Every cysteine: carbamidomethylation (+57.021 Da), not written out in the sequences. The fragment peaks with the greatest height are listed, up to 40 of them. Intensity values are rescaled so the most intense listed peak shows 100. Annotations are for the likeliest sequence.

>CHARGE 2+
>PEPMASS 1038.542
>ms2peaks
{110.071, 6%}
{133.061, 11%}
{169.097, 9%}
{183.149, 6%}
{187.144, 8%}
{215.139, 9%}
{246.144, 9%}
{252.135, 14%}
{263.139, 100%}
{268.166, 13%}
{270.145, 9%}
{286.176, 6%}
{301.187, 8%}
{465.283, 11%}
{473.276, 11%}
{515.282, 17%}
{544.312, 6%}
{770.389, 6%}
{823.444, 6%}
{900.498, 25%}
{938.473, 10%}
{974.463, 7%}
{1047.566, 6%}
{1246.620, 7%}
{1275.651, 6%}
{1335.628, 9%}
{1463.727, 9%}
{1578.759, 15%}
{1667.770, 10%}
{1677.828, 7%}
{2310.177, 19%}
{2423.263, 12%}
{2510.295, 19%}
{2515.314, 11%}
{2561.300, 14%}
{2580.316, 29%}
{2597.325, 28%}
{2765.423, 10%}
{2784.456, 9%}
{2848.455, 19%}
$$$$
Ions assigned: 900.498: y7; 1578.759: y13; 268.166: b3-18; 1463.727: y12; 1677.828: y14; 1275.651: y10; 286.176: b3; 1047.566: y8
Putative IDs:
#1 IATIVDSTNNFPLECIIR	0.90
PTMs: only the fixed ones; Measured neutral mass: 2075.069 Da

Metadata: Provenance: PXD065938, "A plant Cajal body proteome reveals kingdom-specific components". The sample was obtained from Nicotiana benthamiana. Experimental condition: material: leaf nuclear fractions and isolated Cajal bodies; extract: fluorescence-activated sorted nuclei and particles, crosslink reversed; method: label-free, Orbitrap Exploris 480, top20 HCD; pooled peak list. Enzyme used for proteolysis: trypsin. Multiply charged fragments may be listed at their singly charged m/z, since the data were charge-deconvoluted.